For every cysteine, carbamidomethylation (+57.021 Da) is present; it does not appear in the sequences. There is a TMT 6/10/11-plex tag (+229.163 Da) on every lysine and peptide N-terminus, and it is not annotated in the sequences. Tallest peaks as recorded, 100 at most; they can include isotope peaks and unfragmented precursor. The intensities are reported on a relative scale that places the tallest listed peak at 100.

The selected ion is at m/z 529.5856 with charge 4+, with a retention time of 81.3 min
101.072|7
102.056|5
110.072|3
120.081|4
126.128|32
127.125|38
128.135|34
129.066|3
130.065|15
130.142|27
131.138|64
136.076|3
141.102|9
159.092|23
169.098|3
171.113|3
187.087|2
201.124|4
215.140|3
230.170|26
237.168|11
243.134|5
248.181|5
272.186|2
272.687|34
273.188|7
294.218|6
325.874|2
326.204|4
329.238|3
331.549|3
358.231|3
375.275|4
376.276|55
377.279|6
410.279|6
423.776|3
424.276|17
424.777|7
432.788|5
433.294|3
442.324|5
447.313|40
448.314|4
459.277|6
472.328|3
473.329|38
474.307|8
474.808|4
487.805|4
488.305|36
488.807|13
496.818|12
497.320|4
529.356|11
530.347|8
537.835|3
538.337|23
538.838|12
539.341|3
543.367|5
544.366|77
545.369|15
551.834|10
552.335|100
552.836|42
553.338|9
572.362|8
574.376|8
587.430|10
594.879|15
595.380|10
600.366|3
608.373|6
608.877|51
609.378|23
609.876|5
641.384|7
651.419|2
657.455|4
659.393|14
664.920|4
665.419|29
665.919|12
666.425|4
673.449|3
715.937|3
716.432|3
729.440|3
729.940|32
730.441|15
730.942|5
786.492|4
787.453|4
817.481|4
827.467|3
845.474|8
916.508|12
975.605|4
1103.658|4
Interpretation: VILYTITLTNPLAPK
Confidence in the match: 90%
Monoisotopic mass: 2114.3121 Da
Share of listed intensity explained: 36%
Backbone bonds with an ion: 6 of 14
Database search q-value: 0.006
Protein match: VASt domain-containing protein (GRAMD1B, A0ABI7ZGA2)
Precursor neutral mass: 2114.313 Da
Residues whose order the peaks leave open: L3-P11
Fragment annotation: y3 (544.366) | reporter ion (131.138) | y1 (376.276) | y2 (473.329) | reporter ion (127.125) | reporter ion (128.135) | y3++ (272.687) | reporter ion (126.128) | reporter ion (130.142) | tag ion (230.170) | y3 iso1 (545.369) | y2++ (237.168) | y3++ iso1 (273.188) | y1 iso1 (377.279) | b2 (442.324) | y4 (657.455) | Imm-Y (136.076) | b1 (329.238)
Probable second peptide in the scan: QTLSWAVTPK, 3+, precursor 530.32. Ions: b2 (459.277) | b3 (572.362) | y3 (574.376) | b4 (659.393) | y4 (673.449) | b5 (845.474) | b6 (916.508)

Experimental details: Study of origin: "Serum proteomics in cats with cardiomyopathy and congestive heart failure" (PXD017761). Species: Felis catus. Recorded for this sample: material: serum. Enzymatic digestion was performed using trypsin. What were the spectra measured on? Q Exactive.